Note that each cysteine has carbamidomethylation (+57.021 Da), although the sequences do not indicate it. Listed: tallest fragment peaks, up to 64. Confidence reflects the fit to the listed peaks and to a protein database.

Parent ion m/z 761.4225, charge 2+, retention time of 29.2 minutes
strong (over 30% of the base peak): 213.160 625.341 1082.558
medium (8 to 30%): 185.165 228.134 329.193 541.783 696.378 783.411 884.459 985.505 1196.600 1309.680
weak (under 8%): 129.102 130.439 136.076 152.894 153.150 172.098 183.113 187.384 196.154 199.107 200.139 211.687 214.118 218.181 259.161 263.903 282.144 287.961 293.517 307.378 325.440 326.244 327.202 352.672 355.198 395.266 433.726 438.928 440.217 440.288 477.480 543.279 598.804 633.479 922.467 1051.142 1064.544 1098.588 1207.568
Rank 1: LVLNPTTSAPAQPGR - firm
Modified residues: none
Theoretical neutral mass: 1520.8311 Da
Backbone bonds with an ion: 9 of 14
Organism: Flavobacterium johnsoniae
Assigned peaks: 1082.558 [y11], 213.160 [b2], 625.341 [y6], 185.165 [a2], 783.411 [y8], 884.459 [y9], 329.193 [y3], 1196.600 [y12], 985.505 [y10], 696.378 [y7], 1309.680 [y13], 228.134 [int LN], 541.783 [y11²⁺], 326.244 [b3], 1064.544 [y11-H2O], 327.202 [int VLN], 200.139 [int LN-CO], 440.288 [b4], 199.107 [int PT], 598.804 [y12²⁺], 433.726 [y9-H2O²⁺]

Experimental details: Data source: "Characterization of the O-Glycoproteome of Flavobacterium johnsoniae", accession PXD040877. The sample material stems from Flavobacterium johnsoniae UW101. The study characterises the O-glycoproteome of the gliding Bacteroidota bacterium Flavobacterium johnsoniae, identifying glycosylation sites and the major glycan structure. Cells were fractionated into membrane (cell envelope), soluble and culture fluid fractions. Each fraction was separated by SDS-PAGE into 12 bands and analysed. Sample conditions: strain: UW101; extract: SDS-PAGE gel bands, trypsin digest. Digestion: trypsin. For these measurements the instrument was Orbitrap Fusion Lumos.